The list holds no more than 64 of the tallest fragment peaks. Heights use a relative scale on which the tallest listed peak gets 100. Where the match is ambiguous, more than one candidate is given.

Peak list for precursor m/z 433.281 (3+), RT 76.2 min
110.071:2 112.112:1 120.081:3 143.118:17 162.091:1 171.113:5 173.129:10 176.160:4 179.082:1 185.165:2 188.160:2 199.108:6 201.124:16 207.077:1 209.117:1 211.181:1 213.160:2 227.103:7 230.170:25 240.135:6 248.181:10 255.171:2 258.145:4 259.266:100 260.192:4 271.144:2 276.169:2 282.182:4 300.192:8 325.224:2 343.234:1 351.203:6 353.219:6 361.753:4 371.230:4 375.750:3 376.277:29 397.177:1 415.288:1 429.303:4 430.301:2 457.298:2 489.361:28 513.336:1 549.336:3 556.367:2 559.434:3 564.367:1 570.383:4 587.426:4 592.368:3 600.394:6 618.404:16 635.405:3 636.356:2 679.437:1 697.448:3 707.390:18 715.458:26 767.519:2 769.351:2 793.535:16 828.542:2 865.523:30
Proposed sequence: AVSLVLPELK(tmt)
Confidence: secure
Molecular formula: C58[13C]4H109N12[15N]O16 | Share of listed intensity explained: 39% | Bonds covered: 8 of 9 | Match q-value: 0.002 | From protein: Glyceraldehyde-3-phosphate dehydrogenase 1 (gapA, P09124) | Organism: Bacillus subtilis | Order not fixed by the main ion series: A1-V2
Identified fragments:
ion	m/z
y1	376.28
y2	489.36
y3	618.40
y4	715.46
y5	828.54
y8++	564.37
b2	171.11
b3	258.15
b4	371.23
y3-H2O	600.39
y4-H2O	697.45
b3-H2O	240.14
b4-H2O	353.22
a2	143.12
a4	343.23
internal VSL-H2O	282.18
internal VSL	300.19
intact tag	230.17

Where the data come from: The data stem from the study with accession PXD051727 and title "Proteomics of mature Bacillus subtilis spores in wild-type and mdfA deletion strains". The sample is from Bacillus subtilis PY79. The sample: strain: PY79; material: mature spores; extract: high pH reversed-phase peptide fraction; fraction: 5. Proteolysis: trypsin. Recorded on Orbitrap Fusion.